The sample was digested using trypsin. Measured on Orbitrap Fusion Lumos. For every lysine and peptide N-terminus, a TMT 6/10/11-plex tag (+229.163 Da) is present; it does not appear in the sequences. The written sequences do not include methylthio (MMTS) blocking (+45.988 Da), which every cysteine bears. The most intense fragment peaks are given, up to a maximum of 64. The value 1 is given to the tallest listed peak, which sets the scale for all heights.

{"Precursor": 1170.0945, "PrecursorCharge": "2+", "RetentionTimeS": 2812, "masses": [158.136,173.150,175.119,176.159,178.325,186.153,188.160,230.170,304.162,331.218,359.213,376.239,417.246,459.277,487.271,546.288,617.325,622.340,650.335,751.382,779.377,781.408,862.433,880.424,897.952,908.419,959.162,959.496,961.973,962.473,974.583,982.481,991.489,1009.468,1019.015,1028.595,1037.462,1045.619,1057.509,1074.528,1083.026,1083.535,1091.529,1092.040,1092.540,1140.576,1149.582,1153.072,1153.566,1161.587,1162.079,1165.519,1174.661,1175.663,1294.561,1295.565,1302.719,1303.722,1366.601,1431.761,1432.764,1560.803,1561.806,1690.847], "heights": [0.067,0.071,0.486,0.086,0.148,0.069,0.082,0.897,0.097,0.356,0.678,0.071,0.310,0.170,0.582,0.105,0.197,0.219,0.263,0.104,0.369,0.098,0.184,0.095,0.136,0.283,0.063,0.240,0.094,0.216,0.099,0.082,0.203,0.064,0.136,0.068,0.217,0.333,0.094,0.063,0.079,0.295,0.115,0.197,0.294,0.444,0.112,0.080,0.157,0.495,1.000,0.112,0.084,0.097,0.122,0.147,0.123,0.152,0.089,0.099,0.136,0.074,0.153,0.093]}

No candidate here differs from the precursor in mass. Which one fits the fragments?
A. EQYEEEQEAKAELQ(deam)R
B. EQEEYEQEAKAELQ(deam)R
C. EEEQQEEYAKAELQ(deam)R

A, which is EQYEEEQEAKAELQ(deam)R. Matched b and y ions by option: 21 for A, 19 for B and 11 for C.

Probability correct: 0.99
Labelled peaks:
175.119,y1
230.170,whole tag
304.162,y2
331.218,a1
359.213,b1
417.246,y3
459.277,a2
487.271,b2
546.288,y4
617.325,y5
622.340,a3
650.335,b3
751.382,a4
779.377,b4
880.424,a5
908.419,b5
961.973,b12++
974.583,y6
982.481,y14-NH3++
1009.468,a6
1028.595,y7-NH3
1037.462,b6
1045.619,y7
1074.528,b14-NH3++
1083.026,b14++
1161.587,precursor-NH3++
1162.079,precursor-NH3++ isotope
1165.519,b7
1174.661,y8
1175.663,y8 isotope
1294.561,b8
1295.565,b8 isotope
1302.719,y9
1303.722,y9 isotope
1431.761,y10
1432.764,y10 isotope
1560.803,y11